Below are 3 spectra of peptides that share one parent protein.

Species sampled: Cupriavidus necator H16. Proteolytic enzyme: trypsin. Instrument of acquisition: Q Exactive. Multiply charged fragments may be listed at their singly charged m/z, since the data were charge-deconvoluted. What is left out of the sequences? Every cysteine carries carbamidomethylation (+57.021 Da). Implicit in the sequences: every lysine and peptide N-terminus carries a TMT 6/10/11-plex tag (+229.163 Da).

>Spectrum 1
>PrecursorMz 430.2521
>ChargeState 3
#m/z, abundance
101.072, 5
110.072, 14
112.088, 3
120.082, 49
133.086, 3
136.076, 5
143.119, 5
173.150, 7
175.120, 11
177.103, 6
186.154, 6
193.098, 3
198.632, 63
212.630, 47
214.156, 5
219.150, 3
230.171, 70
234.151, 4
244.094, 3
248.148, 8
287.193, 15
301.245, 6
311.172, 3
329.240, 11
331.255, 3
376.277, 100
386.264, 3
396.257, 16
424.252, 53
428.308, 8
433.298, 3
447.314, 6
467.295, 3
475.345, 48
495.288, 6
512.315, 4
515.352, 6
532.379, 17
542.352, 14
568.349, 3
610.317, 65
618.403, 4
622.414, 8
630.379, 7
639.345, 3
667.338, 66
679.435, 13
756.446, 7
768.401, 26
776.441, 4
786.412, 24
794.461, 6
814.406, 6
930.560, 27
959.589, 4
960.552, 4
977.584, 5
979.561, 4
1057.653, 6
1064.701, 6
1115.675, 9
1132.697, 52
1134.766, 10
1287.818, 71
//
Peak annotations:
376.277: y1 +K
475.345: y2 +V
622.414: y3 +F
679.435: y4 +G
794.461: y5 +D
287.193: b1 +G
424.252: b2 +H
212.630: b2^2
495.288: b3 +A
248.148: b3^2
610.317: b4 +D
667.338: b5 +G
814.406: b6 +F
396.257: a2
467.295: a3
639.345: a5
786.412: a6
244.094: int. ADG
110.072: H immonium
120.082: F immonium
230.171: intact tag
Putative IDs:
1. GHADGFVK: near certain, 99%

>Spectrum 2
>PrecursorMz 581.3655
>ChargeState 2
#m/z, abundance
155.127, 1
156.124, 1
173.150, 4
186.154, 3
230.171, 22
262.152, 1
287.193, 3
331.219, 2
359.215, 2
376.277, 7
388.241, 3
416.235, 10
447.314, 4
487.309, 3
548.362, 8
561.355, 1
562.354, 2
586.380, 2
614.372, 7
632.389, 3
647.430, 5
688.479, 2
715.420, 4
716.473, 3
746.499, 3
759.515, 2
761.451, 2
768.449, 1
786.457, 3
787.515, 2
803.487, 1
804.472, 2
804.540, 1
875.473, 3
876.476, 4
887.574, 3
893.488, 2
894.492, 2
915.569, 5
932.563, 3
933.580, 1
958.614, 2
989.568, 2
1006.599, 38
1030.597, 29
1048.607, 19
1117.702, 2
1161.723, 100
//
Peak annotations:
376.277: y1 +K
447.314: y2 +A
548.362: y3 +T
647.430: y4 +V
746.499: y5 +V
287.193: b1 +G
416.235: b2 +E
614.372: b4 +VV
715.420: b5 +T
786.457: b6 +A
768.449: b6-H2O
388.241: a2
487.309: a3
586.380: a4
1161.723: prec
230.171: intact tag
Putative IDs:
1. GEVVTAK: near certain, 99%

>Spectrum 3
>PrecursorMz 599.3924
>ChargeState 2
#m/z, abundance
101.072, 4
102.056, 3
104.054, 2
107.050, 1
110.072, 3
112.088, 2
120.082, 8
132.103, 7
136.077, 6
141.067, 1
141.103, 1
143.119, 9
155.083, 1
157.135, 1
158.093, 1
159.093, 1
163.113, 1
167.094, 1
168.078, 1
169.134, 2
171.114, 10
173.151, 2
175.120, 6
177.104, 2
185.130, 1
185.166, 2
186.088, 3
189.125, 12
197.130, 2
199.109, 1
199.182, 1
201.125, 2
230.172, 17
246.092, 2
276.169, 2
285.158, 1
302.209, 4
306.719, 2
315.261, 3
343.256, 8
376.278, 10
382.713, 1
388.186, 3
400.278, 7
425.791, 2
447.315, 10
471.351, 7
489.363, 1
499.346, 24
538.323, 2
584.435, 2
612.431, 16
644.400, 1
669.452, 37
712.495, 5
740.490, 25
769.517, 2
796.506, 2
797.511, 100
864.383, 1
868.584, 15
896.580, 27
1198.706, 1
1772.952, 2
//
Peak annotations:
132.103: y1 +L
189.125: y2 +G
302.209: y3 +I
343.256: b1 +L
400.278: b2 +G
499.346: b3 +V
612.431: b4 +I
669.452: b5 +G
740.490: b6 +A
797.511: b7 +G
896.580: b8 +V
171.114: y2-H2O
315.261: a1
471.351: a3
584.435: a4
712.495: a6
769.517: a7
868.584: a8
186.088: int. GAG
285.158: int. GAGV
230.172: intact tag
Putative IDs:
1. LGVIGAGVIGL: near certain, 99%

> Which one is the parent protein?
Dihydrolipoyl dehydrogenase (odhL, P52992).

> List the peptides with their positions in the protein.
GEVVTAK (140-146), LGVIGAGVIGL (185-195), GHADGFVK (399-406).

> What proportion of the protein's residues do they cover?
Residues covered: 26; residues in the protein: 474; coverage: 5%.